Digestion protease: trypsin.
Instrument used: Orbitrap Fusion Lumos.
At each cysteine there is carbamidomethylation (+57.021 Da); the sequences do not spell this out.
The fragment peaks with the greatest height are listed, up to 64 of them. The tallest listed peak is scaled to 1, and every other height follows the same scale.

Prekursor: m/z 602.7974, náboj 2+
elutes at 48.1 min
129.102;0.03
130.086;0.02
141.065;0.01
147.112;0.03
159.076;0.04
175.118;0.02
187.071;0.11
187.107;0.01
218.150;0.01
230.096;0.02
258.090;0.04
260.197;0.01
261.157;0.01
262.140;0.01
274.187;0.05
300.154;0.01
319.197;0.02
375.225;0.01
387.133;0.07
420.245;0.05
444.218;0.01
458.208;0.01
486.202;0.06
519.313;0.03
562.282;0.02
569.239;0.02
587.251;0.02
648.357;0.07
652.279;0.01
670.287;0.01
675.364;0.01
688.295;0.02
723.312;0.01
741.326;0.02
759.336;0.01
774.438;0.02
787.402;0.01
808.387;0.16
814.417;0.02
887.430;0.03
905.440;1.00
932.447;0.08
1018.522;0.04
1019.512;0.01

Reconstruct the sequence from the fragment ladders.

With m/z 602.7974 and charge 2+, the precursor has a neutral mass of 1203.580 Da.

y series read C-terminus first; origin at water plus a proton (19.018):
y1 147.112: +128.094 = K
y2 218.150: +71.038 = A
y3 319.197: +101.047 = T
y4 420.245: +101.048 = T
y5 519.313: +99.068 = V
y6 648.357: +129.044 = E
y7 808.387: +160.030 = C(+57.02)
y8 905.440: +97.053 = P
y9 1018.522: +113.082 = L/I
Gap between the last y ion and the whole peptide (MH+): 186.07 = a gap (could be W, or A + D, or E + G, in either order)

With a proton (1.007) as the starting point, the b ladder from the N-terminus reads:
b? 187.071: +186.064 = a gap (could be W, or A + D, or E + G, in either order)
b? 300.154: +113.083 = L/I

From these steps alone: <186.064>LPCEVTTAK. Leu and Ile weigh the same, so both are written L.

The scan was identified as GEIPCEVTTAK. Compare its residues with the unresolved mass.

Gap 186.064 -> GE (186.064)
Total: 1203.581 Da calculated, 1203.580 Da from the precursor.

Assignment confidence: 0.99
Matched peaks: y8 (905.440), y7 (808.387), b2 (187.071), y6 (648.357), int PCE (387.133), int PCEV (486.202), y4 (420.245), int PC (258.090), y9 (1018.522), a2 (159.076), y1 (147.112), y1-18 (129.102), y8-18 (887.430), y5 (519.313), int PC-28 (230.096), int PCEVT (587.251), y1-17 (130.086), y3 (319.197), int PCEVTT (688.295), y2 (218.150), b3 (300.154), y8-18^2 (444.218)